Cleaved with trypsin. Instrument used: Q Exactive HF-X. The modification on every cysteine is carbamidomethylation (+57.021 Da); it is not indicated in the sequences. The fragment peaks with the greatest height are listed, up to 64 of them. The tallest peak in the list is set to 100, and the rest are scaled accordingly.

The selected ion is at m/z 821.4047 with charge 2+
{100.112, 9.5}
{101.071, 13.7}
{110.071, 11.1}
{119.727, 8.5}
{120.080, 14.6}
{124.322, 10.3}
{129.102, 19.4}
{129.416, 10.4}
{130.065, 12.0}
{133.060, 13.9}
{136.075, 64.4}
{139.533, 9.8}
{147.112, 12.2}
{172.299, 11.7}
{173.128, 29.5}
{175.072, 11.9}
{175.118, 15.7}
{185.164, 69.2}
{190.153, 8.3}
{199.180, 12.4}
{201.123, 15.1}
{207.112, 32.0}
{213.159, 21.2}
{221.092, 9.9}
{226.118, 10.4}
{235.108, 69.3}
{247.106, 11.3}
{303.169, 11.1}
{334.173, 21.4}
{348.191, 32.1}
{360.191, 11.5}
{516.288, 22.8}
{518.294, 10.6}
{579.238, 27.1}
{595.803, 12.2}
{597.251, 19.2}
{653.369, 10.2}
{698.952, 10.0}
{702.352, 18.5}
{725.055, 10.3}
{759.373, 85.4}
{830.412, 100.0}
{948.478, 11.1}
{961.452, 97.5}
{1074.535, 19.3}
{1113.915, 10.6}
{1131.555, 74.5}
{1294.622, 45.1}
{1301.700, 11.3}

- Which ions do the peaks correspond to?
  - 175.118: y1
- 516.288: y5
- 702.352: y7
- 759.373: y8
- 830.412: y9
- 961.452: y10
- 1074.535: y11
- 1131.555: y12
- 1294.622: y13
- 235.108: b2
- 348.191: b3
- 207.112: a2
- 221.092: int(YG)
- 334.173: int(LYG)
- 136.075: imm. Y

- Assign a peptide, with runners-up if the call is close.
  AYLYGLMAGGEAGVNR
ID confidence: high, 99%